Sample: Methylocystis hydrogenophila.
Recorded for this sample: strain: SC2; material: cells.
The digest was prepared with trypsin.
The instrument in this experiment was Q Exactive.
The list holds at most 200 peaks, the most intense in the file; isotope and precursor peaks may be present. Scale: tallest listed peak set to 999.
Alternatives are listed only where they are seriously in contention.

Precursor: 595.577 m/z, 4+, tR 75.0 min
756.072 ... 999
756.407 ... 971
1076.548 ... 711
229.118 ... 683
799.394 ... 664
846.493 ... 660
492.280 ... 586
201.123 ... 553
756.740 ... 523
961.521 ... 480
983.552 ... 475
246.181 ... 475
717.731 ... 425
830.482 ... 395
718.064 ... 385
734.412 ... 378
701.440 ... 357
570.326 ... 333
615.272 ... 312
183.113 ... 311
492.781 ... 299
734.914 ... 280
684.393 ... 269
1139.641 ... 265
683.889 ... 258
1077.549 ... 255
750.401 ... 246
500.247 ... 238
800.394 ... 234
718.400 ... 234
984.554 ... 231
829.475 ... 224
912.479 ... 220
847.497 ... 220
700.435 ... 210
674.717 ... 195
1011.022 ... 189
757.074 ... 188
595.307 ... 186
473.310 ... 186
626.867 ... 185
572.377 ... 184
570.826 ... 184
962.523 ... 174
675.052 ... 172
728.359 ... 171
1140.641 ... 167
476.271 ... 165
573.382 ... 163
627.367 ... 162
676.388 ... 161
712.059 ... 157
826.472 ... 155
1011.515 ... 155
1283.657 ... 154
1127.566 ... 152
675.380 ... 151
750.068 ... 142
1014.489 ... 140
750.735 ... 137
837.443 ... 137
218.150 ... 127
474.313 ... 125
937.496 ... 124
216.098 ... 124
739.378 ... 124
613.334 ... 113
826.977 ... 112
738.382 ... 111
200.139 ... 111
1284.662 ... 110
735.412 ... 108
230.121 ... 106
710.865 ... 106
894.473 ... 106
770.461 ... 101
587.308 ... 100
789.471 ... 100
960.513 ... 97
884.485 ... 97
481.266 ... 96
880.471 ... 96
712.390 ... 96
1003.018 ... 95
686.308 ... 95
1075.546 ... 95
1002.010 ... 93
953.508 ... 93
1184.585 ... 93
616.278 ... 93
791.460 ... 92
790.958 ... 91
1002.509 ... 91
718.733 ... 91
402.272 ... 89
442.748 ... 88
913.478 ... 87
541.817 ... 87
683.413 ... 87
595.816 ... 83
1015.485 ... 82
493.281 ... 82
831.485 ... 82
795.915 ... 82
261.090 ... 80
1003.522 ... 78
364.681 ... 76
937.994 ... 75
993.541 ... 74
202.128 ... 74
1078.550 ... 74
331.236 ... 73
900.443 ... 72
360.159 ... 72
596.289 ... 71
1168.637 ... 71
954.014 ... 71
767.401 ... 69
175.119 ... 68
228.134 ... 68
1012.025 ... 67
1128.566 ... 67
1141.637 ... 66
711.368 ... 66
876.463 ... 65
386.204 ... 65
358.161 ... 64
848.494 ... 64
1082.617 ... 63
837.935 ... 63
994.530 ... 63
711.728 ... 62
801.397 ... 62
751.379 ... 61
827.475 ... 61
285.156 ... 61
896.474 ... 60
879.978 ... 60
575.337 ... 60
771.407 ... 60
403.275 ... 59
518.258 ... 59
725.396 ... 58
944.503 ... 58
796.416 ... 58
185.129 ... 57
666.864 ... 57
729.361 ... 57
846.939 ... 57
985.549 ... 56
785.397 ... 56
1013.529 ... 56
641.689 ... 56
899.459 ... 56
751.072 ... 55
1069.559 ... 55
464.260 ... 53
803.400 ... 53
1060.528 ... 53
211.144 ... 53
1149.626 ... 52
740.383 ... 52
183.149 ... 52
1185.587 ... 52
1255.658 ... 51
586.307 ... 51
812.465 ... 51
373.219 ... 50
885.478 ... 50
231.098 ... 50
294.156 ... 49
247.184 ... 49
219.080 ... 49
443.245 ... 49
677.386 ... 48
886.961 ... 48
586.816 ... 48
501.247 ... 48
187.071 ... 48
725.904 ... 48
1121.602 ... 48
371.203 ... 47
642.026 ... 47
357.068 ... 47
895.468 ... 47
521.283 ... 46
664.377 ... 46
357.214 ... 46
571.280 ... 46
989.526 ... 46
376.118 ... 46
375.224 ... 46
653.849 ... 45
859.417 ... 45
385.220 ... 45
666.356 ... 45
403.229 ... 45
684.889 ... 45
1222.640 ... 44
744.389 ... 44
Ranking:
1. LDEVRDALTNIGVHGLTVTEVK - 0.99
Modified residues: none; Molecular formula: C103H175N29O35; Calculated mass: 2378.2805 Da; Bonds covered: 20 of 21; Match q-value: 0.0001; Observed mass: 2378.279 Da; Residues the ladder does not order: V21-K22
Assigned peaks:
- internal AL, 185.13
- internal DA, 187.07
- internal NI-CO, 200.14
- a2, 201.12
- a2 iso1, 202.13
- internal TN, 216.10
- internal NI, 228.13
- b2, 229.12
- b2 iso1, 230.12
- internal TE, 231.10
- y2, 246.18
- y2 iso1, 247.18
- internal NIG, 285.16
- internal GVH, 294.16
- y3-H2O, 357.21
- b3, 358.16
- b6++, 364.68
- internal VRD, 371.20
- y3, 375.22
- internal EVR, 385.22
- internal TNIG, 386.20
- y4, 476.27
- y9++, 492.28
- y9++ iso1, 492.78
- y9++ iso2, 493.28
- internal DEVR, 500.25
- internal DEVR iso1, 501.25
- y10++, 541.82
- y11++, 570.33
- y11++ iso1, 570.83
- y5, 575.34
- b5, 613.33
- y12++, 626.87
- y12++ iso1, 627.37
- y18+++, 641.69
- y18+++ iso1, 642.03
- y19+++, 674.72
- y19+++ iso1, 675.05
- y19+++ iso2, 675.38
- y6, 676.39
- y6 iso1, 677.39
- y13++, 683.89
- y13++ iso1, 684.39
- y13++ iso2, 684.89
- y20+++, 717.73
- y20+++ iso1, 718.06
- y20+++ iso2, 718.40
- y20+++ iso3, 718.73
- b6, 728.36
- b6 iso1, 729.36
- y14++, 734.41
- y14++ iso1, 734.91
- y14++ iso2, 735.41
- y21+++, 756.07
- y21+++ iso1, 756.41
- y21+++ iso2, 756.74
- y21+++ iso3, 757.07
- b14++, 767.40
- y7, 789.47
- y15++, 790.96
- y15++ iso1, 791.46
- b15++, 795.92
- b15++ iso1, 796.42
- b7, 799.39
- b7 iso1, 800.39
- b7 iso2, 801.40
- y16++, 826.47
- y16++ iso1, 826.98
- y16++ iso2, 827.48
- y8-NH3, 829.48
- y8, 846.49
- y8 iso1, 847.50
- y8 iso2, 848.49
- a8, 884.49
- b8-H2O, 894.47
- b8, 912.48
- b8 iso1, 913.48
- y9, 983.55
- y9 iso1, 984.55
- y9 iso2, 985.55
- b19-NH3++, 994.53
- b9, 1013.53
- y10, 1082.62
- b10, 1127.57
- b10 iso1, 1128.57
- y11, 1139.64
- y11 iso1, 1140.64
- y11 iso2, 1141.64
- b11-H2O, 1222.64
Probably mixed in: IDMEQVAALAK (2+), giving y2 218.15, y3 331.24, b3 360.16, y4 402.27, y5 473.31, y6 572.38, y7 700.44, y9 960.51, y10 1075.55